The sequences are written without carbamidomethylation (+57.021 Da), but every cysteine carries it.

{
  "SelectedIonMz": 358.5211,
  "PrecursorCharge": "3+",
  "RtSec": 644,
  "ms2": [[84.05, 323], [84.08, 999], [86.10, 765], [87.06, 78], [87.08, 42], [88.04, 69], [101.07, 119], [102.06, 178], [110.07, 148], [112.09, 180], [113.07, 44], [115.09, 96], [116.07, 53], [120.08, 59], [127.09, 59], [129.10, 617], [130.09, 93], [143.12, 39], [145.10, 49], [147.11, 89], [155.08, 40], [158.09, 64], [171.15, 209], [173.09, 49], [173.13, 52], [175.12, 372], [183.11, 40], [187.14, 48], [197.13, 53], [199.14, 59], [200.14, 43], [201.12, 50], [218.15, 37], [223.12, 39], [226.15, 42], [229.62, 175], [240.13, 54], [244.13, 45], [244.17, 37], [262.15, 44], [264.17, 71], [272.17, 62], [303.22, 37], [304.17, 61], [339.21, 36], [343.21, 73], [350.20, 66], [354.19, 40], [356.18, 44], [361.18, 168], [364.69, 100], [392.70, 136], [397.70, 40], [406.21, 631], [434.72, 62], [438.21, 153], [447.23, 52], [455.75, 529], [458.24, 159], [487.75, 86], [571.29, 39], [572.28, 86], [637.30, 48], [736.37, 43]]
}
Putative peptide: VVM[+15.9949]RNPGER [0.99]
Modified residues: oxidation on M3; Mass error: -3.1 ppm; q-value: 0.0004; Taxon: Homo sapiens; Neutral mass: 1072.541 Da
Peak annotations: 84.05 is imm E-H2O, 87.06 is imm N, 102.06 is imm E, 112.09 is imm R-NH3, 158.09 is y1-NH3, 171.15 is a2, 175.12 is y1, 199.14 is b2, 229.62 is y4 2+, 304.17 is y2, 356.18 is y6-NH3 2+, 361.18 is y3, 364.69 is y6 2+, 406.21 is y7-CH4SO 2+, 438.21 is y7 2+, 455.75 is y8-CH4SO 2+, 458.24 is y4, 487.75 is y8 2+, 572.28 is y5

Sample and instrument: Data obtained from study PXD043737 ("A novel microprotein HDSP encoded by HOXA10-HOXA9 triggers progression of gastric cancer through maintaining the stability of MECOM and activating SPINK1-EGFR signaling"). Organism(s): Homo sapiens. For digestion, trypsin was used. Data were collected with HCD fragmentation on Q Exactive HF.